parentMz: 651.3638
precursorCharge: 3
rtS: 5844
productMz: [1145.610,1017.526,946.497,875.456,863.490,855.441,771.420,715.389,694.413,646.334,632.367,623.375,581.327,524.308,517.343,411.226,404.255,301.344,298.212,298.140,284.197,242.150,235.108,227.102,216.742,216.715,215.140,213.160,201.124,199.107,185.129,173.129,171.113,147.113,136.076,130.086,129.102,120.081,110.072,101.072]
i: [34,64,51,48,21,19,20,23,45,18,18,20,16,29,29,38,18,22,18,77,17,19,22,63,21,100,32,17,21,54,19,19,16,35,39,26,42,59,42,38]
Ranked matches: {"PEALIVALQAANEDLRTK": 0.99}
Elemental formula: C85H146N24O28
Monoisotopic mass: 1951.0738 Da
Intensity explained: 64%
From protein: Janus kinase and microtubule interacting protein 2 (Jakmip2, D3YXK0)
Position in protein: 12-29
Taxon: Mus musculus
Measured neutral mass: 1951.070 Da
Order taken from the database: P1-E2, N12-E13, R16-T17
Peak assignments:
101.072  imm(Q)
129.102  y1-H2O
130.086  y1-NH3
147.113  y1
171.113  int VA
185.129  int AL
199.107  a2
213.160  int IV
227.102  b2
242.150  int LQ
284.197  int IVA
298.140  b3
298.212  int ALI
404.255  y3
411.226  b4
517.343  y4
524.308  b5
623.375  b6
632.367  y5
694.413  b7
863.490  y16 2+
875.456  y7
946.497  y8
1017.526  y9
1145.610  y10

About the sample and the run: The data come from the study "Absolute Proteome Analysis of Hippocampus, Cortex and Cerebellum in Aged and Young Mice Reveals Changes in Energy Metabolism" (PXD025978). The biological source of the sample is Mus musculus. Recorded for this sample: strain: C57BL/10J; extract: SDS lysate, MED FASP LysC and trypsin digest. Proteolysis: trypsin. Mass spectrometer: Q Exactive HF. Fragmentation method: HCD.